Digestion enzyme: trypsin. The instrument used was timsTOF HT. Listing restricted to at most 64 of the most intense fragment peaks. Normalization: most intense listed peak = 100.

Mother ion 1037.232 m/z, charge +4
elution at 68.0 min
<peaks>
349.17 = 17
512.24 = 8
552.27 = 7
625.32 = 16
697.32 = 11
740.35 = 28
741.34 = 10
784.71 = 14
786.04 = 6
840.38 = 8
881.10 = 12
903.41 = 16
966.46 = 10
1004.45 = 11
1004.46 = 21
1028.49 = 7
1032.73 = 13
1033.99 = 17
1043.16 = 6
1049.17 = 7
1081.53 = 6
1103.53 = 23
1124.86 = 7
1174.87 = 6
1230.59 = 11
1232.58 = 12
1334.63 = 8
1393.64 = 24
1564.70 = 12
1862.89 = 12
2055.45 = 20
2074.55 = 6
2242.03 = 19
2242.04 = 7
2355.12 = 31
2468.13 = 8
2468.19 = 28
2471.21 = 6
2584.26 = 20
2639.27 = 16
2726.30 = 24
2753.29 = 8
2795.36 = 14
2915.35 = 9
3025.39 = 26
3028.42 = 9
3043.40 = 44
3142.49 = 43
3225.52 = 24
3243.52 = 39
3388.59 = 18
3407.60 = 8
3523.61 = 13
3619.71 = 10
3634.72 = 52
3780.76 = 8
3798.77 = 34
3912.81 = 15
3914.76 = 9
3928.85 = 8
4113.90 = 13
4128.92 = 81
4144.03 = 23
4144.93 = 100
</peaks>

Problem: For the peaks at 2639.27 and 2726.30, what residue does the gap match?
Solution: The interval measures 87.03 and matches serine (S), residue mass 87.03.

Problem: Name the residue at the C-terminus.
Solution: K, that is, lysine.

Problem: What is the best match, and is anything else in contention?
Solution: SETKYDHAANIYPSATLTYDLLNGSSTEVTYDLYDSK
Estimated confidence: high
Next best: none

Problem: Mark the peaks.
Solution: 349.17 -> y3, 512.24 -> y4, 552.27 -> y9^2, 625.32 -> y5, 697.32 -> b12^2, 740.35 -> y6, 903.41 -> y7, 1004.46 -> y8, 1032.73 -> parent-H2O^4, 1103.53 -> y9, 1230.59 -> b11, 1232.58 -> y10, 1393.64 -> b12, 1564.70 -> y14, 1862.89 -> b17, 2242.03 -> b20, 2355.12 -> b21, 2468.19 -> b22, 2639.27 -> b24, 2726.30 -> b25, 2753.29 -> y25, 2795.36 -> b26-H2O, 3025.39 -> b28-H2O, 3043.40 -> b28, 3142.49 -> b29, 3225.52 -> b30-H2O, 3243.52 -> b30, 3388.59 -> b31-H2O, 3634.72 -> b33, 3780.76 -> b34-NH3, 3912.81 -> b35